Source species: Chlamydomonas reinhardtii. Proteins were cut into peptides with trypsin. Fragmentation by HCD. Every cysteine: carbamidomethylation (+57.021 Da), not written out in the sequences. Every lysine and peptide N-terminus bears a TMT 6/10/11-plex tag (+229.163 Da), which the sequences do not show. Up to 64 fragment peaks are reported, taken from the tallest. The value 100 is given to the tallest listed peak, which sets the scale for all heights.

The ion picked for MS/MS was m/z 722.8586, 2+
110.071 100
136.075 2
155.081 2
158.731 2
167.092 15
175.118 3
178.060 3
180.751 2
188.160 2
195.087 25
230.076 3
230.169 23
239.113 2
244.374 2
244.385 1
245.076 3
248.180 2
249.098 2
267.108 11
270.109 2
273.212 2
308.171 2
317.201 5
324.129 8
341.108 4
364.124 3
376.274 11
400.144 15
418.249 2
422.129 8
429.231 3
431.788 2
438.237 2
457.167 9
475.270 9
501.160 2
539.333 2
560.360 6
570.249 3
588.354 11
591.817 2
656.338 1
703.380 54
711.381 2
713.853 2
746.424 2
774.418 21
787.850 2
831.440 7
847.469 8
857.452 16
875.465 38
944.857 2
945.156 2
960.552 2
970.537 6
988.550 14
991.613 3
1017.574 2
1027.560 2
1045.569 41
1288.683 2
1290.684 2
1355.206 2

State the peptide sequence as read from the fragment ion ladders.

The precursor ion (m/z 722.8586, charge 2+) has a neutral mass of 1443.703 Da.

y ions: C-terminus first, starting mass water plus a proton (19.018):
y(n) 400.144: +381.126 = a gap, not read here
y(n) 457.167: +57.023 = G
y(n) 570.249: +113.082 = L/I
The gap from the last y ion to the whole peptide (MH+) is 874.46, which corresponds to a gap, not read here

From the N-terminus, the b series, with one proton (1.007) as its origin:
b1 317.201: +316.194 = S with the terminal +229.16
b2 418.249: +101.048 = T
b3 475.270: +57.021 = G
b4 588.354: +113.084 = L/I
b5 703.380: +115.026 = D
b6 774.418: +71.038 = A
b7 875.465: +101.047 = T
b8 988.550: +113.085 = L/I
b9 1045.569: +57.019 = G
Spacing between the final b ion and MH+ minus water: 381.13 = a gap, not read here

What the steps support is STGLDATLG[381.126]; they leave the rest open. L = Leu or Ile.

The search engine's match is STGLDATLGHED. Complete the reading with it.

- HED: calculated 381.128, observed 381.126
Total: 1443.704 Da calculated, 1443.703 Da from the precursor.

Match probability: 99%
Peak assignments:
110.07 → imm. H
167.09 → GH-CO internal
195.09 → GH internal
230.17 → whole tag
239.11 → HE-CO internal
245.08 → y2-H2O
249.10 → HE-H2O internal
267.11 → HE internal
308.17 → LGH internal
317.20 → b1
324.13 → GHE internal
400.14 → y3
418.25 → b2
457.17 → y4
475.27 → b3
560.36 → a4
570.25 → y5
588.35 → b4
591.82 → b10++
656.34 → b11++
703.38 → b5
713.85 → prec-H2O++
746.42 → a6
774.42 → b6
847.47 → a7
857.45 → b7-H2O
875.47 → b7
960.55 → a8
970.54 → b8-H2O
988.55 → b8
1017.57 → a9
1027.56 → b9-H2O
1045.57 → b9